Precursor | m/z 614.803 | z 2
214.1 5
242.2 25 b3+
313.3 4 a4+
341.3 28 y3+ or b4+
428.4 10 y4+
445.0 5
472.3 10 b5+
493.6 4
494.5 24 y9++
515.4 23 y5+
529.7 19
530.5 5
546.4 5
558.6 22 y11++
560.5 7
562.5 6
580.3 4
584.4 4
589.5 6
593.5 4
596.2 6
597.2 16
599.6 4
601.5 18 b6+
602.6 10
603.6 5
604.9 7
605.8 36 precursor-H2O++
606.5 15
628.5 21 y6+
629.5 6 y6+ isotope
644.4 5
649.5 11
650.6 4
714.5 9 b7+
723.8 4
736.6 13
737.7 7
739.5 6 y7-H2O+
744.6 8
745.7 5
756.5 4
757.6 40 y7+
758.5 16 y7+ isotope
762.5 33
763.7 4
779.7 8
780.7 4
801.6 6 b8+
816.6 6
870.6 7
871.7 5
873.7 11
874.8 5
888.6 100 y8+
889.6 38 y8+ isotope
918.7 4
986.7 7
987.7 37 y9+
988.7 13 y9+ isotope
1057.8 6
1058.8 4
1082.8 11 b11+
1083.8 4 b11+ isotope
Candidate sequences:
- [Acetyl]-AGAVMELSSGHK | 99%
Modifications: acetylation on the N-terminus | Molecular formula: C51H85N15O18S | Monoisotopic mass: 1227.5918 Da | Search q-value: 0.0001

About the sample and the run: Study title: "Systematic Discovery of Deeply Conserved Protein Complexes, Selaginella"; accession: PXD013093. Sample: Selaginella moellendorffii. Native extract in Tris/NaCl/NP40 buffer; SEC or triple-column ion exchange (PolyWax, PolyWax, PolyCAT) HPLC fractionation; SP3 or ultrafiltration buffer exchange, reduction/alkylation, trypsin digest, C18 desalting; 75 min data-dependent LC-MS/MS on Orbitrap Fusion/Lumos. Sample details: run type: fraction series; material: green tissue; extract: native protein extract, size exclusion chromatography; fraction: SEC fraction 26. Digestion was done with trypsin. Tandem mass spectra were obtained on Orbitrap Fusion Lumos. MS2 resolution: low (0.5 m/z tolerance).